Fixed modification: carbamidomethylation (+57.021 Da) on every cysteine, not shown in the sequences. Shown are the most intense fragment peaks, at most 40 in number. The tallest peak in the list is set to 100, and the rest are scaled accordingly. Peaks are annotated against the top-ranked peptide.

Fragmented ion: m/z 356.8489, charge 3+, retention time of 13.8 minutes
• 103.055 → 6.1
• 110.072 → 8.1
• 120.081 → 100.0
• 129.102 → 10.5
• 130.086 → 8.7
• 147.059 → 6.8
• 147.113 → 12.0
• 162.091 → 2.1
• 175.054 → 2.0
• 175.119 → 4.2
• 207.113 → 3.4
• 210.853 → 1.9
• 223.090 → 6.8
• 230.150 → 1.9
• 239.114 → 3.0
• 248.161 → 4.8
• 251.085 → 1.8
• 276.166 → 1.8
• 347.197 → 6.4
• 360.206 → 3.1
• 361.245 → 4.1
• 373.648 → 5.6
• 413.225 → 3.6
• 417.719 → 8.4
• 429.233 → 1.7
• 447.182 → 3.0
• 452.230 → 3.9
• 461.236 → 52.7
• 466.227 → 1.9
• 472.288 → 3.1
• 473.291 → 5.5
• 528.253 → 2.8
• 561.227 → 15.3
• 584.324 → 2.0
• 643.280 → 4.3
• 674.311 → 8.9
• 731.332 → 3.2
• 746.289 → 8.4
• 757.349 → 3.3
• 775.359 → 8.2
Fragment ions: 120.08 Imm-F, 129.10 y1-H2O, 130.09 y1-NH3, 147.11 y1, 207.11 a2, 230.15 y2-H2O, 248.16 y2, 360.21 y6^2, 361.25 y3, 417.72 y7^2, 452.23 y8-H2O^2, 461.24 y8^2
Peptide call: FSDRSDLTK
Estimated probability: 0.99
Elemental formula: C45H73N13O17
Theoretical neutral mass: 1067.5247 Da
Share of listed intensity explained: 62%
Bonds covered: 6 of 8
Protein: Zinc finger protein 672 (ZNF672, Q499Z4)
Protein positions: 320-328
Organism: Homo sapiens

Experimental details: Derived from Homo sapiens. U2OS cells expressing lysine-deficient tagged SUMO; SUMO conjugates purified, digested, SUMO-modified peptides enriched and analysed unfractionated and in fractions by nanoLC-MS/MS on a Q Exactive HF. The protease used was trypsin. For these spectra the fragmentation method was HCD.